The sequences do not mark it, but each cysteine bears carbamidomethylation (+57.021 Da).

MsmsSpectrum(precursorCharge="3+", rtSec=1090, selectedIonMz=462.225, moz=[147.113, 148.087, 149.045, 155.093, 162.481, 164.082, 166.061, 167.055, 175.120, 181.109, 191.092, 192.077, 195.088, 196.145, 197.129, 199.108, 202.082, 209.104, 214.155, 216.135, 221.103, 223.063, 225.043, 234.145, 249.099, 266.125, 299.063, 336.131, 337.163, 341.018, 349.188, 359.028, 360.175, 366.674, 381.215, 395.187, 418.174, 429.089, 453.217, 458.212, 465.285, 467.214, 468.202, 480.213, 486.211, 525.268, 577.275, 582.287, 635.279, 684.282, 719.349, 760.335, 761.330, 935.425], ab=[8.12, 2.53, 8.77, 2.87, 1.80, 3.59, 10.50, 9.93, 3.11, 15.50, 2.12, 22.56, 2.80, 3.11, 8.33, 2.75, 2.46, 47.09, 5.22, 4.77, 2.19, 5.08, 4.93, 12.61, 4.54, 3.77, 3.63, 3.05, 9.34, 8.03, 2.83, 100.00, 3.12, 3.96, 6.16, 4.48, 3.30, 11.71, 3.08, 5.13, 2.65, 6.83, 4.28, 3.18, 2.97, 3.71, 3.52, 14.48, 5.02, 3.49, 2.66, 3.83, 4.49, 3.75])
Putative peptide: AHQLSEHGGSFSK - very high, 99%
PTMs: none; Formula: C59H89N19O20; Calculated monoisotopic mass: 1383.6531 Da; Matched intensity: 31%; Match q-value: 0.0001; Species: Madurella mycetomatis
Marked peaks:
m/z 209.104: b2
m/z 181.109: a2
m/z 582.287: y6
m/z 234.145: y2
m/z 337.163: b3
m/z 147.113: y1
m/z 381.215: y3
m/z 216.135: y2-H2O
m/z 935.425: y9
m/z 525.268: y5
m/z 360.175: y7(2+)
m/z 719.349: y7
m/z 202.082: GGS internal
m/z 191.092: b2-H2O

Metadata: The sample was obtained from Madurella mycetomatis. Madurella mycetomatis grain formation was studied in a Galleria mellonella larval infection model by transcriptomics. Sample conditions: strain: MM55; material: mycelia; treatment: iron limitation; time: 7 days; medium: iron-deplete yeast nitrogen base with glucose and glutamine, pH 6.5; extract: SDS lysate, FASP tryptic digest. The enzyme used for digestion was trypsin. Run on Q Exactive, fragmented with HCD.